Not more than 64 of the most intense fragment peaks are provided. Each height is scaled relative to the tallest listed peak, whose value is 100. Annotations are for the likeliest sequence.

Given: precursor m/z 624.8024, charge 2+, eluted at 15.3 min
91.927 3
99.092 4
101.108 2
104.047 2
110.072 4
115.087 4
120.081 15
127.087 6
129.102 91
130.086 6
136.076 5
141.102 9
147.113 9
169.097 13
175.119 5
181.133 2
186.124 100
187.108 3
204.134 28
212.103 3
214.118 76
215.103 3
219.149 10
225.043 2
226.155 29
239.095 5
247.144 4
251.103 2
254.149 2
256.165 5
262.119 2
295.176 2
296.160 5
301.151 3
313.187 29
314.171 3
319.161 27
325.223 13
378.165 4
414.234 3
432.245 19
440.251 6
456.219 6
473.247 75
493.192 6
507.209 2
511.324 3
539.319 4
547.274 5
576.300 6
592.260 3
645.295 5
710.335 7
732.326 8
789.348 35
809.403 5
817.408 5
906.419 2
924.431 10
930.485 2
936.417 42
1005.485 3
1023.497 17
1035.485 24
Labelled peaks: imm(F) 120.081; y(1) 175.119; a(2) 186.124; internal PN 212.103; b(2) 214.118; internal VF-CO 219.149; internal VF 247.144; b(3)-H2O 295.176; b(3)-NH3 296.160; b(3) 313.187; y(4)-NH3 456.219; y(4) 473.247; y(6) 645.295; y(7) 732.326; y(8) 789.348; y(9) 936.417; y(10) 1035.485
Hits: {"NVVFGSGDPNSR": 0.99}
Molecular formula: C52H81N17O19
Calculated monoisotopic mass: 1247.5895 Da
Explained intensity: 53%
Backbone bonds with an ion: 7 of 11
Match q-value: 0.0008
Taxon: Coprothermobacter proteolyticus
Neutral mass: 1247.590 Da
Residues the ladder does not order: N1-V2, G7-D8, P9-S11
Another precursor seems to contribute: PKVDVYDINGK [z=2] - y(1) 147.113; y(2) 204.134; b(2) 226.155; b(3) 325.223; b(4) 440.251; b(5) 539.319; b(7) 817.408

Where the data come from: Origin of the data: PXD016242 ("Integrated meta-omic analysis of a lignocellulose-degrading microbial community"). The sample: organism: SEM1b microbial consortium (Ruminiclostridium thermocellum, Coprothermobacter proteolyticus, Methanothermobacter thermautotrophicus and others); material: cells from culture; medium: spruce cellulose medium; time: 13 h. Digestion: trypsin. Run on Q Exactive, fragmented with HCD.